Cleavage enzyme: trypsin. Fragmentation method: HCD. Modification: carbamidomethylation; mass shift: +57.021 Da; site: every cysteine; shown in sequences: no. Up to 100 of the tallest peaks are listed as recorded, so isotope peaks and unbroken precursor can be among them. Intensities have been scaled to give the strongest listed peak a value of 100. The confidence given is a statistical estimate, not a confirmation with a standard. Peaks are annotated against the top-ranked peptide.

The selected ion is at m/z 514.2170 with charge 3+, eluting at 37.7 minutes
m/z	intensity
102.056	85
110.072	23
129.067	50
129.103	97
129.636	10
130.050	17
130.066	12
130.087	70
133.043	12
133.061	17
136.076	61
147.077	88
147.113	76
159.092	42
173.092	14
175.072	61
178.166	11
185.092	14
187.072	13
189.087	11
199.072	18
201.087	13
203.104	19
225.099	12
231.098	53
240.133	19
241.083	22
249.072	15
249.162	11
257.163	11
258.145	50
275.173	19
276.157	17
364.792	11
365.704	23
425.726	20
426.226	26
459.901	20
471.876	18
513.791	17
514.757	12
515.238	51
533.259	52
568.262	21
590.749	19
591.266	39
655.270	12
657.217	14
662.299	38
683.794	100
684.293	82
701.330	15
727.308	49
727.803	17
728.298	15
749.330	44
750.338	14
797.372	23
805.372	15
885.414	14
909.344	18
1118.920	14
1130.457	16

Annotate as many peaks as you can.
147.113 (y1 +K) | 275.173 (y2 +Q) | 533.259 (y4 +EE) | 662.299 (y5 +E) | 749.330 (y6 +S) | 590.749 (y9(2+) +RDC) | 683.794 (y10(2+) +W) | 727.308 (y11(2+) +S) | 175.072 (b2 +SS) | 129.103 (y1-H2O) | 130.087 (y1-NH3) | 257.163 (y2-H2O) | 258.145 (y2-NH3) | 147.077 (a2) | 102.056 (imm E) | 133.043 (imm C(cam)) | 159.092 (imm W) | 684.293 (y10(2+) 13C) | 750.338 (y6 13C)

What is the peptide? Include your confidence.
#1 SSWRDCSEEEQK (near certain, 99%)